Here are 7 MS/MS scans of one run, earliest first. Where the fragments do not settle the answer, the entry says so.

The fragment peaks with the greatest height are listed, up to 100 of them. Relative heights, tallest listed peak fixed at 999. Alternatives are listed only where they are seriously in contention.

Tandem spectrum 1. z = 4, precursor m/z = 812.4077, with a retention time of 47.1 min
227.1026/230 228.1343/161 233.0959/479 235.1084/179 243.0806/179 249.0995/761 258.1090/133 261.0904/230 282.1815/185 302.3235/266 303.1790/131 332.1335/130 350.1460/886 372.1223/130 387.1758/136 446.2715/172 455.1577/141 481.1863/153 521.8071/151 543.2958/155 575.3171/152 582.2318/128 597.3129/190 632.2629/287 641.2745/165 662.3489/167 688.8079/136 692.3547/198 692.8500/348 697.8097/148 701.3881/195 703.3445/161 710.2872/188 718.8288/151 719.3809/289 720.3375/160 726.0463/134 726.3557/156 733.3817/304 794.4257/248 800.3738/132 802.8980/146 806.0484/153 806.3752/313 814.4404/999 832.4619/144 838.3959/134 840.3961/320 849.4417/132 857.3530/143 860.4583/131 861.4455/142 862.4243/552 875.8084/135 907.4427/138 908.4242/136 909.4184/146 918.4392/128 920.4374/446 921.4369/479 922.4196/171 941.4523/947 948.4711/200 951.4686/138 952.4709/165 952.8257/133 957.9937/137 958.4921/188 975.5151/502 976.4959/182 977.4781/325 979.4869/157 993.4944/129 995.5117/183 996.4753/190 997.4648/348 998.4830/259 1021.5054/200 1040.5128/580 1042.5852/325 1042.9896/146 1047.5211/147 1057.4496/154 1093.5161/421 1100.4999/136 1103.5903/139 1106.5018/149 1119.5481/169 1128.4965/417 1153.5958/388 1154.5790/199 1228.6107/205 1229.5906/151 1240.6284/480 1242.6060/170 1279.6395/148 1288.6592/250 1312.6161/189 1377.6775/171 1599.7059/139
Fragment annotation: [(814.4404, "y15++"), (862.4243, "y8"), (975.5151, "y9"), (233.0959, "a2"), (1128.4965, "b10-H2O"), (733.3817, "y7"), (261.0904, "b2"), (701.3881, "y13++"), (1312.6161, "b12-H2O"), (958.4921, "y9-NH3"), (995.5117, "y28+++"), (243.0806, "b2-H2O"), (446.2715, "y4"), (922.4196, "b17++"), (662.3489, "y6"), (543.2958, "y15+++"), (575.3171, "y5"), (1599.7059, "b15-H2O"), (1103.5903, "y10"), (957.9937, "y18++"), (875.8084, "y25+++"), (800.3738, "b15-H2O++"), (372.1223, "b3-H2O"), (993.4944, "y19++")]
Peptide: EMETEGLRAELATADPELANKLEASEATVR selected as M+2
Confidence in the match: fairly high
Molecular formula: C135H226N38O52S
Stretches of unproven order: E1-M2, E3-E5, G6-L11, T13-D15, P16-E17, L18-N20, A27-R30

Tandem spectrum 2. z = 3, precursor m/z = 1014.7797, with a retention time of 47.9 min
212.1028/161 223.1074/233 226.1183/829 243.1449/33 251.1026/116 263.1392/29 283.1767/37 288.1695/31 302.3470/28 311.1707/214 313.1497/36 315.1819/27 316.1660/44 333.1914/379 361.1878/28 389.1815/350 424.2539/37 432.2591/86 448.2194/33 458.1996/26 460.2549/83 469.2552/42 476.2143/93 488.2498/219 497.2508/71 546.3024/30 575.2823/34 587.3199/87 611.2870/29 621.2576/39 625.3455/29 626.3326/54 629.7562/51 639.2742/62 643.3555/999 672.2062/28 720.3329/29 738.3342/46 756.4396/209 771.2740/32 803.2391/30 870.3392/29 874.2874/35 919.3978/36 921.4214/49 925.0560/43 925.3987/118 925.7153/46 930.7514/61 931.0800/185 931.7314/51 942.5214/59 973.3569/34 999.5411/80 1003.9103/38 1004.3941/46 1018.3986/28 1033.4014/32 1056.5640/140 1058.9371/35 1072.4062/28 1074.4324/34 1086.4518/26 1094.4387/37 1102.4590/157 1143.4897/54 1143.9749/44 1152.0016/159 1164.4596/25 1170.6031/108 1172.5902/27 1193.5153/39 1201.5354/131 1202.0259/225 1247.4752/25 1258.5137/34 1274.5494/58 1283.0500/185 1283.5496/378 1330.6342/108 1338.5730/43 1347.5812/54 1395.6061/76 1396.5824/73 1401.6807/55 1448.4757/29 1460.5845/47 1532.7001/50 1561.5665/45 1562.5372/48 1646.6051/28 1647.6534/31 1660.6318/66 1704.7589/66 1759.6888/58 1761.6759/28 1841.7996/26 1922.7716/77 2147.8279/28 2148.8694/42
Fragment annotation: [(643.3555, "y5"), (226.1183, "int PQ"), (333.1914, "y2"), (1283.5496, "y22++ isotope"), (389.1815, "int PQY"), (223.1074, "a2"), (488.2498, "int PQYV"), (311.1707, "int PNV"), (756.4396, "y6"), (1283.0500, "y22++"), (212.1028, "int PN"), (1152.0016, "y20++"), (1102.4590, "y19++"), (1056.5640, "y9"), (1201.5354, "y21++"), (251.1026, "b2"), (1170.6031, "y10"), (1330.6342, "y11"), (476.2143, "b4"), (587.3199, "int PQYVV"), (432.2591, "y3"), (999.5411, "y8"), (1395.6061, "y24++"), (497.2508, "int PNVW"), (1704.7589, "y15"), (639.2742, "b5"), (942.5214, "y7"), (1274.5494, "y22-NH3++"), (1401.6807, "y12"), (1143.4897, "y20-NH3++"), (626.3326, "y5-NH3"), (1532.7001, "y13"), (921.4214, "y16++"), (738.3342, "b6"), (316.1660, "y2-NH3"), (1338.5730, "y23-NH3++"), (621.2576, "b5-H2O"), (424.2539, "int LPNV"), (313.1497, "int SPQ"), (1058.9371, "y18++"), (448.2194, "a4"), (546.3024, "y4"), (263.1392, "int YV"), (720.3329, "b6-H2O"), (315.1819, "y2-H2O"), (1841.7996, "y16"), (458.1996, "b4-H2O")]
Peptide: YSPQYVVSC[+57.0215]DHGDMAC[+57.0215]NGGWLPNVWK selected as M+2
Confidence in the match: high
Molecular formula: C134H190N36O40S3
Stretches of unproven order: Y1-S2, P3-Q4, C9-D10, G12-D13, W25-K26

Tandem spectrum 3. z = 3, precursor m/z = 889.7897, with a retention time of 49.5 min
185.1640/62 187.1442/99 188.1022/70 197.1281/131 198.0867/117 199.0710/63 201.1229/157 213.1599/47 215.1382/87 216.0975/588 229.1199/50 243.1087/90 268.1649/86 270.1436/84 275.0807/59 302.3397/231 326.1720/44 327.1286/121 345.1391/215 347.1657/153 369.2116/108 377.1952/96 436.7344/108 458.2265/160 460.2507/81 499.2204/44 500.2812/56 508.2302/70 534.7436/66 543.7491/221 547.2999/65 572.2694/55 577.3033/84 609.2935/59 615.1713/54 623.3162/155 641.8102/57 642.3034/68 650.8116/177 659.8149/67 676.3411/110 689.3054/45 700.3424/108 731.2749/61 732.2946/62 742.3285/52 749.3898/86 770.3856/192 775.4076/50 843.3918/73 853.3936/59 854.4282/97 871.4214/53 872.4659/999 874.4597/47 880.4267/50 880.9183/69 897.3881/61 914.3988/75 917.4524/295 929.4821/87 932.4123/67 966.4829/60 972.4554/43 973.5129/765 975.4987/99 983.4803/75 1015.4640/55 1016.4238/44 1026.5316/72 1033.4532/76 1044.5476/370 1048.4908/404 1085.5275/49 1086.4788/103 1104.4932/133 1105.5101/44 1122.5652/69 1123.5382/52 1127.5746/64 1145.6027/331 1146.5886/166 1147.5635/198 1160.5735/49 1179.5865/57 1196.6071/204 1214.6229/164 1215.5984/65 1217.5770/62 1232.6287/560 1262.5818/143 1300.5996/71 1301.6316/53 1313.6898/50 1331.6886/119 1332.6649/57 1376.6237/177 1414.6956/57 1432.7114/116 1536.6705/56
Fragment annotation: [(216.0975, "b2"), (345.1391, "b3"), (458.2265, "b4"), (1104.4932, "b10"), (327.1286, "b3-H2O"), (198.0867, "b2-H2O"), (676.3411, "y6"), (1086.4788, "b10-H2O"), (377.1952, "y3"), (1033.4532, "b9"), (914.3988, "b8-H2O"), (188.1022, "a2"), (932.4123, "b8"), (547.2999, "y5"), (199.0710, "b2-NH3"), (1217.5770, "b11"), (732.2946, "b6"), (572.2694, "b5"), (775.4076, "y7"), (1016.4238, "b9-NH3")]
Peptide: NTEINC[+57.0215]TVTAITVSTATP[+15.9949]VEAVAMR selected as M+2
Confidence in the match: medium

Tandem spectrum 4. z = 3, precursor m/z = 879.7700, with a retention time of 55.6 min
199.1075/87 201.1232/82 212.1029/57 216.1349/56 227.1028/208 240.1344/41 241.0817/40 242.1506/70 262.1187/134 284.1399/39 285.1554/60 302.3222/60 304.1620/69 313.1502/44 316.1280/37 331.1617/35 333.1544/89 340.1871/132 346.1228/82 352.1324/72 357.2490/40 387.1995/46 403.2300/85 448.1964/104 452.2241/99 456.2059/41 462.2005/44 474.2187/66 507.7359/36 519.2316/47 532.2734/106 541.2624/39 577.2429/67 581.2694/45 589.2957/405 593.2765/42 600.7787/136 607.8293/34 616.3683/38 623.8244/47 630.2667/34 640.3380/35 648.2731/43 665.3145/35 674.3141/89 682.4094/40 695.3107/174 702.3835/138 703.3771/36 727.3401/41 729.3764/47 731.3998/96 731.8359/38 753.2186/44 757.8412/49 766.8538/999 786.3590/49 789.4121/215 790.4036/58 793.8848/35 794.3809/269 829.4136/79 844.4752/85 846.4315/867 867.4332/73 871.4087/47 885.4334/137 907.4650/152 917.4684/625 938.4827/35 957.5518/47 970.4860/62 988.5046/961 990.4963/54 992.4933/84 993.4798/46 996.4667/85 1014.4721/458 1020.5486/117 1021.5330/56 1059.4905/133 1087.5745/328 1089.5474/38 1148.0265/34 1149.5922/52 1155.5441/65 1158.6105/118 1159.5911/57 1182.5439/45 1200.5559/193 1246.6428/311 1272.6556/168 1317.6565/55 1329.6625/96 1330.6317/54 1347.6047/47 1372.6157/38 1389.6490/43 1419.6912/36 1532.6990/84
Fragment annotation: [(1246.6428, "y11"), (794.3809, "y7"), (695.3107, "y6"), (907.4650, "y8"), (340.1871, "int PEL"), (1020.5486, "y9"), (452.2241, "y4"), (992.4933, "b9"), (352.1324, "b3"), (1155.5441, "b10"), (1149.5922, "y10"), (623.8244, "y11++"), (581.2694, "y5"), (1389.6490, "b12"), (593.2765, "b5"), (1372.6157, "b12-NH3")]
Peptide: MGYIQGTLQYYAPELIVNEGYGR selected as M+2
Confidence in the match: high
Molecular formula: C120H179N29O36S
Stretches of unproven order: M1-Y3, I4-Q5, G6-Q9, Y11-A12, G20-R23

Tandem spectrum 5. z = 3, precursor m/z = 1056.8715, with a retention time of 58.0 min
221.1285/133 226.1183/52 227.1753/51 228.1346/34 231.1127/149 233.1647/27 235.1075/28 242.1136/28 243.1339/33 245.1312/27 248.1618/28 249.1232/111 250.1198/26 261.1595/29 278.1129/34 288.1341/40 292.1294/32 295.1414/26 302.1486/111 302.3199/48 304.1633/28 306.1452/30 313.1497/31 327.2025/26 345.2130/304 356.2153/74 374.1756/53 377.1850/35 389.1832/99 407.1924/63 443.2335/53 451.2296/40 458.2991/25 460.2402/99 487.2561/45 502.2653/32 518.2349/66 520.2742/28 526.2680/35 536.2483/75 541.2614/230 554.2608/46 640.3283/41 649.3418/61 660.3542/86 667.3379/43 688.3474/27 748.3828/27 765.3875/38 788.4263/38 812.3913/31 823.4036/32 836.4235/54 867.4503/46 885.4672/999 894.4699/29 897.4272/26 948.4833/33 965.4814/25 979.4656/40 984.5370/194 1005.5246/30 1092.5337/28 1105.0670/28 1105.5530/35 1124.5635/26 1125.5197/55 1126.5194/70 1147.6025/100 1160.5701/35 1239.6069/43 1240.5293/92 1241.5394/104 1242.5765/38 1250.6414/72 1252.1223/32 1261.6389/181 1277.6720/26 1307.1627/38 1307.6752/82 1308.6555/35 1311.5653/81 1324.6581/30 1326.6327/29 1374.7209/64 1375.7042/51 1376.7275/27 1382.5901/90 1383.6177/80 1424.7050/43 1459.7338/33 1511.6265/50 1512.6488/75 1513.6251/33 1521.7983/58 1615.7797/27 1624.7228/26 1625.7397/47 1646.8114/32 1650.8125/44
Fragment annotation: [(885.4672, "y8"), (345.2130, "y3"), (541.2614, "int PQSID"), (984.5370, "y9"), (1261.6389, "y11"), (231.1127, "b2-H2O"), (221.1285, "a2"), (249.1232, "b2"), (302.1486, "b3-H2O"), (1147.6025, "y10"), (460.2402, "y4"), (389.1832, "b4-H2O"), (660.3542, "y6"), (1307.6752, "y22++ isotope"), (536.2483, "b5-H2O"), (1250.6414, "y21++"), (1374.7209, "y12"), (407.1924, "b4"), (649.3418, "b6-H2O"), (1521.7983, "y13"), (443.2335, "y8++"), (226.1183, "int PQ"), (554.2608, "b5"), (867.4503, "y8-H2O"), (1650.8125, "y14"), (667.3379, "b6"), (288.1341, "int ASF-H2O"), (1307.1627, "y22++"), (788.4263, "y7"), (526.2680, "a5"), (1160.5701, "y20-NH3++"), (228.1346, "int IN"), (278.1129, "int NY"), (1459.7338, "y25++"), (823.4036, "b14++"), (292.1294, "int YQ"), (313.1497, "int PQS"), (812.3913, "b7-H2O"), (306.1452, "int ASF"), (261.1595, "int FI"), (248.1618, "y2"), (235.1075, "int SF"), (1105.0670, "y19++"), (233.1647, "int FI-CO"), (295.1414, "int PQS-H2O"), (250.1198, "int NY-CO"), (327.2025, "y3-H2O")]
Peptide: FTASFIYQSLTEKEFINYVPQSIDPTK selected as M+2
Confidence in the match: fairly high
Molecular formula: C148H220N32O45
Stretches of unproven order: F1-T2, A3-S4, Y7-Q8, S9-K13, S22-I23, T26-K27

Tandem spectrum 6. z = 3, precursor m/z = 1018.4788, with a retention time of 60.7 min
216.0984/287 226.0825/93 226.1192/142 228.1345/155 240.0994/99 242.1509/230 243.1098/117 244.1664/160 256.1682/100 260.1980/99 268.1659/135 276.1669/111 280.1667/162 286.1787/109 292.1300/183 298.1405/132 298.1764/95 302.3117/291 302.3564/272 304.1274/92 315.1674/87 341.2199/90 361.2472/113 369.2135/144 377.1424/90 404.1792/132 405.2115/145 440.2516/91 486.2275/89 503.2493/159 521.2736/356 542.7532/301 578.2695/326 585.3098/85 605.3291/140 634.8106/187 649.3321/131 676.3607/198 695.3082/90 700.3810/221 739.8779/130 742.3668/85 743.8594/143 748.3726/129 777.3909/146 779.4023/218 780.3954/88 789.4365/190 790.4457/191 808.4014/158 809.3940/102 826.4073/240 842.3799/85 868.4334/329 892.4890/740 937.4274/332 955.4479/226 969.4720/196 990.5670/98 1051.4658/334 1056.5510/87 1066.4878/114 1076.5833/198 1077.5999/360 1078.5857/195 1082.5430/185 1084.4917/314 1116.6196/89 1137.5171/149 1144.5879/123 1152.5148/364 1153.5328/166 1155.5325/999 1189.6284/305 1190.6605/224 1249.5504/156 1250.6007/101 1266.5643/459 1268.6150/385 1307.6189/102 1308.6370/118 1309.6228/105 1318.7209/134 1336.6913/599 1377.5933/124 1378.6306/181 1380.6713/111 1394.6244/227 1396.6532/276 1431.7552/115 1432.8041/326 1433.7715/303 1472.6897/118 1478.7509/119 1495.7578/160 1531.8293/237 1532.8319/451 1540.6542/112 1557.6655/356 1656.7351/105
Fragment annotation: [(1155.5325, "b10"), (1266.5643, "y10"), (1268.6150, "b11"), (1152.5148, "y9"), (521.2736, "y4"), (1557.6655, "y12"), (1051.4658, "y8"), (937.4274, "y7"), (578.2695, "b10++"), (1084.4917, "b9"), (542.7532, "b9++"), (1396.6532, "b12"), (826.4073, "b7"), (1394.6244, "y11"), (955.4479, "b8"), (634.8106, "b11++"), (1495.7578, "b13"), (808.4014, "b7-H2O"), (1249.5504, "y10-NH3"), (1137.5171, "b10-H2O"), (777.3909, "y6"), (226.1192, "b4++"), (649.3321, "y5"), (748.3726, "b13++"), (1377.5933, "y11-NH3"), (1066.4878, "b9-H2O"), (361.2472, "y3"), (1540.6542, "y12-NH3"), (286.1787, "a3"), (1656.7351, "y13"), (1250.6007, "b11-H2O"), (260.1980, "y2"), (341.2199, "int IQV"), (695.3082, "b6-H2O")]
Peptide: EAIHDFIEEAIQVYQNTNC[+57.0215]QQC[+57.0215]TIK selected as M+1
Confidence in the match: high
Molecular formula: C130H202N36O45S2
Stretches of unproven order: E1-H4, D5-I7, I24-K25

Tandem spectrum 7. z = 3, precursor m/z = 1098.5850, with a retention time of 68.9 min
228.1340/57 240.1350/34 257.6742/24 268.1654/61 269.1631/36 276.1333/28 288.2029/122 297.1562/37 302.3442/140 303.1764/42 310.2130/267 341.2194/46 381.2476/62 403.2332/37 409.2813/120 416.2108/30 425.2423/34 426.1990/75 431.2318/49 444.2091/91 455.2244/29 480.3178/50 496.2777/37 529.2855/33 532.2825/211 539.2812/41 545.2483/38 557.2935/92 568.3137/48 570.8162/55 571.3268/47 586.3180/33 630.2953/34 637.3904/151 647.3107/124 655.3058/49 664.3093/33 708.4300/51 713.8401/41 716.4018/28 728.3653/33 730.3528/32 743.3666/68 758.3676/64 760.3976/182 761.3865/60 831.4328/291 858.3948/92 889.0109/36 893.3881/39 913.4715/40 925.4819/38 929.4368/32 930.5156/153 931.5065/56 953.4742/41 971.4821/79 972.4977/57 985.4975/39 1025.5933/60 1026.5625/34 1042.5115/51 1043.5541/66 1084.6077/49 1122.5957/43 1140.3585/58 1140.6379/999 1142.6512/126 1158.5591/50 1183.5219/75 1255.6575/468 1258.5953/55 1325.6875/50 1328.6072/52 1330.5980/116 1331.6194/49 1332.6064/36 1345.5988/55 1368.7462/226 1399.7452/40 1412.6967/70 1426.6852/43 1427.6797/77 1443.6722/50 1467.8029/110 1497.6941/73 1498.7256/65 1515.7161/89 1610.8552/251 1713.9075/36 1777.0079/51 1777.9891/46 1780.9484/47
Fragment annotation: [(1140.6379, "y10"), (1255.6575, "y11"), (831.4328, "y7"), (310.2130, "int PVL"), (1610.8552, "y30++"), (1368.7462, "y12"), (532.2825, "y4"), (760.3976, "y6"), (930.5156, "y8"), (637.3904, "int PVLVLD"), (647.3107, "y5"), (409.2813, "int PVLV"), (1467.8029, "y13"), (557.2935, "b6"), (858.3948, "b8"), (444.2091, "b5"), (1515.7161, "b15"), (971.4821, "b9"), (1427.6797, "b14-H2O isotope"), (426.1990, "b5-H2O"), (1497.6941, "b15-H2O"), (743.3666, "b7"), (381.2476, "int APVL"), (268.1654, "int VAP"), (570.8162, "y10++"), (1258.5953, "b12"), (1777.0079, "y16"), (1042.5115, "b10"), (431.2318, "y3"), (1426.6852, "b14-H2O"), (303.1764, "y2"), (953.4742, "b9-H2O"), (539.2812, "b6-H2O"), (913.4715, "y8-NH3"), (297.1562, "b4-H2O"), (889.0109, "y16++"), (630.2953, "y5-NH3"), (1026.5625, "y9-NH3"), (416.2108, "a5")]
Peptide: AGSVEIWDIADTSVAPVLVLDPIVALDTQQR selected as M+2
Confidence in the match: high
Molecular formula: C147H239N37O48
Stretches of unproven order: G2-E5, D11-T12, S13-A15, P16-L18, P22-I23, Q30-R31

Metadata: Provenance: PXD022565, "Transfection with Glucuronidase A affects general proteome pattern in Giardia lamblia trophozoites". Species sampled: Giardia duodenalis assemblage B. Conditions of this sample: strain: WBC6; material: trophozoites; genotype: wild type (untransfected); medium: modified TYI-S-33. Proteolysis was carried out with trypsin. Note that the data were acquired on Q Exactive HF with HCD fragmentation.